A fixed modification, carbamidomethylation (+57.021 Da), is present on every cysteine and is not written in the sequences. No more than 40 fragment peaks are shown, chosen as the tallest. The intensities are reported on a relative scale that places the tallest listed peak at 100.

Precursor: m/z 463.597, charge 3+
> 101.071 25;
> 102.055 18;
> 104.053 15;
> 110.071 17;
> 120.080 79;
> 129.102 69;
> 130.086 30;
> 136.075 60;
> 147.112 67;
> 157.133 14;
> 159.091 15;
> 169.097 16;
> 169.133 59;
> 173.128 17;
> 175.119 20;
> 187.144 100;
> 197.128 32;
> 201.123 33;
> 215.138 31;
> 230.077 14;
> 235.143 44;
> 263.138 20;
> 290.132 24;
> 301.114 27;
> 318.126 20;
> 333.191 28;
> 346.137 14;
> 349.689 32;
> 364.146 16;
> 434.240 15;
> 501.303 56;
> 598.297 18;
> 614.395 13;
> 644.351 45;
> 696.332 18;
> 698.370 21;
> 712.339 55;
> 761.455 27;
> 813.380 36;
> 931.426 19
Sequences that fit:
  TLANDIFIPKEK: fairly confident, 90%
Elemental formula: C64H105N15O19
Calculated mass: 1387.7711 Da
Share of listed intensity explained: 42%
Bonds covered: 4 of 11
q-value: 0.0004
Measured neutral mass: 1387.769 Da
Marked peaks: 102.055 Imm-E, 120.080 Imm-F, 129.102 y1-H2O, 130.086 y1-NH3, 147.112 y1, 187.144 a2, 197.128 b2-H2O, 215.138 b2, 301.114 internal-AND, 501.303 y4, 761.455 y6

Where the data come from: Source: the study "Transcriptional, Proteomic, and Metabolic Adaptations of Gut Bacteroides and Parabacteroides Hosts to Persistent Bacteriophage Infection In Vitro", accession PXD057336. The digest was prepared with trypsin. MS instrument: Orbitrap Exploris 480 | fragmentation: HCD.